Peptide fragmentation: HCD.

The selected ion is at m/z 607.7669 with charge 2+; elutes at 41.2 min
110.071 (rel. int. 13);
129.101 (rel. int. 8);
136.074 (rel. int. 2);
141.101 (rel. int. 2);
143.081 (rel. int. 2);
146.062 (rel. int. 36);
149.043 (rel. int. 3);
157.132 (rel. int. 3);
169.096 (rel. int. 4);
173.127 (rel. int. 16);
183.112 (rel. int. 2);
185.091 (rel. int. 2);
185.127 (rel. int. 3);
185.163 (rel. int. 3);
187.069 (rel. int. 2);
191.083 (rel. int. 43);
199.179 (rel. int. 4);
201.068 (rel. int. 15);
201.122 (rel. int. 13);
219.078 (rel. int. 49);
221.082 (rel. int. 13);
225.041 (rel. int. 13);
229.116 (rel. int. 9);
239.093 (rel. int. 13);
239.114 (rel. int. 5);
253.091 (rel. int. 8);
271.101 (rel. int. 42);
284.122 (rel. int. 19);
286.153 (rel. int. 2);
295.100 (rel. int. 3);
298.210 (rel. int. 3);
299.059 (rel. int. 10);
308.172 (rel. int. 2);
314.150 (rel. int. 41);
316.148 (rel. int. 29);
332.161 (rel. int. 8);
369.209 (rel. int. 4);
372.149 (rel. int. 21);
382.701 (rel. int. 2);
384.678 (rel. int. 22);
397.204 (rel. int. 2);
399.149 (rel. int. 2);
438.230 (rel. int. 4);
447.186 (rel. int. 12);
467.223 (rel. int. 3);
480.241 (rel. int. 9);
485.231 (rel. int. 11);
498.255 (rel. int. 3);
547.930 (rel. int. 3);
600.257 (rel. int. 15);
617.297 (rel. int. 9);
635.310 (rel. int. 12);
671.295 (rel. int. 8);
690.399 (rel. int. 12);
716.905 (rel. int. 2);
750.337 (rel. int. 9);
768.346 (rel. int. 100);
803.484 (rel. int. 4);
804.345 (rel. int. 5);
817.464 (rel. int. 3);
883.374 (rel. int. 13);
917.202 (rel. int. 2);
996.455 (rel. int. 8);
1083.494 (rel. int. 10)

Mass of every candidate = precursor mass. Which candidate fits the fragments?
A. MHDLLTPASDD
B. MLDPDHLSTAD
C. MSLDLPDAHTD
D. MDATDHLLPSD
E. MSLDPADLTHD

(E)

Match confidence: 99%
Marked peaks: 271.101 [y2+], 372.149 [y3+], 485.231 [y4+], 600.257 [y5+], 671.295 [y6+], 768.346 [y7+], 384.678 [y7++], 883.374 [y8+], 996.455 [y9+], 1083.494 [y10+], 219.078 [b2+], 332.161 [b3+], 447.186 [b4+], 253.091 [y2-H2O+], 467.223 [y4-H2O+], 750.337 [y7-H2O+], 201.068 [b2-H2O+], 314.150 [b3-H2O+], 191.083 [a2+], 141.101 [int. PA-CO], 169.096 [int. PA], 173.127 [int. SL-CO], 183.112 [int. SL-H2O], 187.069 [int. AD], 201.122 [int. SL], 229.116 [int. LD], 239.114 [int. TH], 284.122 [int. DPA], 316.148 [int. SLD], 397.204 [int. LDPA], 399.149 [int. DPAD], 498.255 [int. PADLT], 635.310 [int. PADLTH], 110.071 [imm. H]